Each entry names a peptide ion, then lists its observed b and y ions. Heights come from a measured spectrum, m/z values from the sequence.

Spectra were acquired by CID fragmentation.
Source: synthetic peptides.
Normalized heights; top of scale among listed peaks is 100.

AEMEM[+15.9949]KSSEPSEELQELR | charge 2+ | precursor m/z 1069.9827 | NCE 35
417.246 | 2 <y3>; 545.304 | 5 <y4>; 608.205 | 5 <b5>; 658.388 | 8 <y5>; 736.300 | 5 <b6>; 766.384 | 3 <y13++>; 787.431 | 8 <y6>; 823.332 | 7 <b7>; 839.901 | 8 <y14++>; 904.423 | 2 <y15++>;
910.365 | 5 <b8>; 916.473 | 5 <y7>; 969.943 | 21 <y16++>; 1003.505 | 5 <y8>; 1034.464 | 5 <y17++>; 1039.407 | 74 <b9>; 1100.558 | 100 <y9>; 1229.601 | 13 <y10>; 1316.633 | 21 <y11>; 1352.534 | 2 <b12>;
1403.665 | 41 <y12>; 1481.577 | 3 <b13>; 1531.760 | 8 <y13>; 1594.661 | 3 <b14>

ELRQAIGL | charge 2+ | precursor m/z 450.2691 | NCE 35
132.102 | 7 <y1>; 189.123 | 100 <y2>; 243.134 | 2 <b2>; 299.669 | 1 <b5++>; 302.207 | 17 <y3>; 356.211 | 12 <b6++>; 373.245 | 2 <y4>; 384.722 | 16 <b7++>; 385.748 | 6 <y7++>; 399.235 | 5 <b3>;
501.303 | 3 <y5>; 527.294 | 2 <b4>; 598.331 | 17 <b5>; 657.404 | 9 <y6>; 711.415 | 97 <b6>; 768.436 | 16 <b7>

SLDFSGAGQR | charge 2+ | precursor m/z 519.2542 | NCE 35
175.119 | 5 <y1>; 201.123 | 35 <b2>; 288.148 | 5 <y6++>; 303.178 | 7 <y2>; 316.150 | 49 <b3>; 360.199 | 33 <y3>; 361.683 | 11 <y7++>; 419.196 | 30 <y8++>; 431.236 | 17 <y4>; 463.219 | 77 <b4>;
475.738 | 16 <y9++>; 488.258 | 60 <y5>; 550.251 | 27 <b5>; 575.290 | 76 <y6>; 607.272 | 7 <b6>; 678.309 | 14 <b7>; 722.358 | 45 <y7>; 735.331 | 1 <b8>; 837.385 | 100 <y8>; 863.389 | 7 <b9>;
950.469 | 1 <y9>

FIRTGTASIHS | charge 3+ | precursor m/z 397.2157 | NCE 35
209.134 | 2 <b3++>; 222.116 | 4 <y4++>; 243.109 | 5 <y2>; 257.635 | 8 <y5++>; 259.658 | 2 <b4++>; 261.160 | 13 <b2>; 288.169 | 3 <b5++>; 308.158 | 5 <y6++>; 336.669 | 4 <y7++>; 338.692 | 23 <b6++>;
356.193 | 38 <y3>; 374.211 | 8 <b7++>; 417.261 | 4 <b3>; 443.225 | 40 <y4>; 465.244 | 100 <y9++>; 474.269 | 4 <b9++>; 514.262 | 25 <y5>; 518.309 | 37 <b4>; 521.786 | 31 <y10++>; 542.799 | 12 <b10++>;
575.330 | 6 <b5>; 615.310 | 3 <y6>; 672.331 | 1 <y7>; 676.378 | 7 <b6>; 747.415 | 2 <b7>

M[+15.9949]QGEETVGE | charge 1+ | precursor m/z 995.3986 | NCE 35
333.123 | 2 <b3>; 462.165 | 8 <b4>; 534.241 | 2 <y5>; 591.208 | 22 <b5>; 663.283 | 2 <y6>; 692.256 | 15 <b6>; 720.305 | 7 <y7>; 791.324 | 100 <b7>; 848.345 | 17 <b8>

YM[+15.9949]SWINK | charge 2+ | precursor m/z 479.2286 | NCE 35
147.113 | 4 <y1>; 261.156 | 11 <y2>; 311.106 | 28 <b2>; 374.240 | 6 <y3>; 398.138 | 6 <b3>; 560.319 | 7 <y4>; 584.217 | 4 <b4>; 647.351 | 100 <y5>; 697.301 | 5 <b5>; 794.387 | 13 <y6>;
811.344 | 21 <b6>